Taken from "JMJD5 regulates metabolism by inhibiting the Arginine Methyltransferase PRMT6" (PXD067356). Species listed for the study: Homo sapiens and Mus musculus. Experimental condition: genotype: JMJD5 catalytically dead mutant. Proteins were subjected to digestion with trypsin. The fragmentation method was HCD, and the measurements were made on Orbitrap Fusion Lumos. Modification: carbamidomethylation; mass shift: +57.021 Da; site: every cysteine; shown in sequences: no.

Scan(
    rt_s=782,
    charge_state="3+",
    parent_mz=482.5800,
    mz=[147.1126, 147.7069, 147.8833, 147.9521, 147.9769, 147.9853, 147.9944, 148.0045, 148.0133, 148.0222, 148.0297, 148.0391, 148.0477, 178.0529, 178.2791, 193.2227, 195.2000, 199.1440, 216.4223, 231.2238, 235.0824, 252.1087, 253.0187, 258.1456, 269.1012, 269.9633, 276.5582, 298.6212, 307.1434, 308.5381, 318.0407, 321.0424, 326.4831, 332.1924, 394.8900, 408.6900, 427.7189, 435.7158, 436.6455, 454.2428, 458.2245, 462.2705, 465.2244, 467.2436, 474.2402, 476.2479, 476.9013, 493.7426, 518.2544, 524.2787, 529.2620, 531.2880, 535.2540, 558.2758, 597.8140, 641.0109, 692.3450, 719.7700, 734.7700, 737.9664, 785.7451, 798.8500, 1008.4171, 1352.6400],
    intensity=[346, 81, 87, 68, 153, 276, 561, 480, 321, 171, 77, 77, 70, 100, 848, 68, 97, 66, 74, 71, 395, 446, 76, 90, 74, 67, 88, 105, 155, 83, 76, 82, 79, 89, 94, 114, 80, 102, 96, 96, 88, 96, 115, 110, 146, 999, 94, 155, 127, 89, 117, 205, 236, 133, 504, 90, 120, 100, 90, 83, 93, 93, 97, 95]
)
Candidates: {"NHFSRSSVAAGGQK": 0.99}
Theoretical neutral mass: 1444.7171 Da
Share of listed intensity explained: 26%
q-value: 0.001
Marked peaks: 597.81: y12^2+, 252.11: b2, 235.08: b2-NH3, 147.11: y1, 531.29: y6, 493.74: b9^2+, 529.26: b10^2+, 408.69: b7^2+, 476.90: precursor-NH3^3+, 258.15: y2-NH3, 332.19: y3, 524.28: y11^2+, 458.22: b8^2+